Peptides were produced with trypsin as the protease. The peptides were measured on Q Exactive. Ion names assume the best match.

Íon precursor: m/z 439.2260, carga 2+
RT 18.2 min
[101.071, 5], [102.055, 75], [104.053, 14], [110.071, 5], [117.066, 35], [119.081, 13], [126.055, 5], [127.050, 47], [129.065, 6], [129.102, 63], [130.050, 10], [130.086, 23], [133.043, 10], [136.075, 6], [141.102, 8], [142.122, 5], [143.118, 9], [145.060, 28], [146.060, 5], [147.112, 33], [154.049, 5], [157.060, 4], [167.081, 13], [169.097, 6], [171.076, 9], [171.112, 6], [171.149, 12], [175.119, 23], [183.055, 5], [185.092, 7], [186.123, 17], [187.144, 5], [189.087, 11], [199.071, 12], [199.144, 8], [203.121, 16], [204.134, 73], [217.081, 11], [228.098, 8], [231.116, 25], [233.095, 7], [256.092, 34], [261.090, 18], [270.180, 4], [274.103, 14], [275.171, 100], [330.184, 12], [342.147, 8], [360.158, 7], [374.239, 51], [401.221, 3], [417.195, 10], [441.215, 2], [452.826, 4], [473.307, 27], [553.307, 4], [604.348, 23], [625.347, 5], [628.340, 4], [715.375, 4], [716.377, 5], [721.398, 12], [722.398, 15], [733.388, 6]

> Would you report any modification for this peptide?
No, nothing to report.

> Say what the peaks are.
147.112 y(1) +K, 204.134 y(2) +G, 275.171 y(3) +A, 374.239 y(4) +V, 473.307 y(5) +V, 604.348 y(6) +M, 733.388 y(7) +E, 145.060 b(2) +GS, 274.103 b(3) +E, 129.102 y(1)-H2O, 130.086 y(1)-NH3, 186.123 y(2)-H2O, 715.375 y(7)-H2O, 127.050 b(2)-H2O, 256.092 b(3)-H2O, 117.066 a(2), 101.071 int. AG-CO, 129.065 int. AG, 143.118 int. VA-CO, 171.112 int. VA, 171.149 int. VV-CO, 189.087 int. SE-CO, 199.071 int. SE-H2O, 199.144 int. VV, 203.121 int. MV-CO, 217.081 int. SE, 231.116 int. MV, 233.095 int. EM-CO, 261.090 int. EM, 270.180 int. VVA, 330.184 int. MVV, 342.147 int. EMV-H2O, 360.158 int. EMV, 401.221 int. MVVA, 102.055 immonium E, 104.053 immonium M

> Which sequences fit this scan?
GSEMVVAGK
Certainty: firm

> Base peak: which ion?
m/z 275.171: y(3), the last 3 residues (AGK), charge 1+.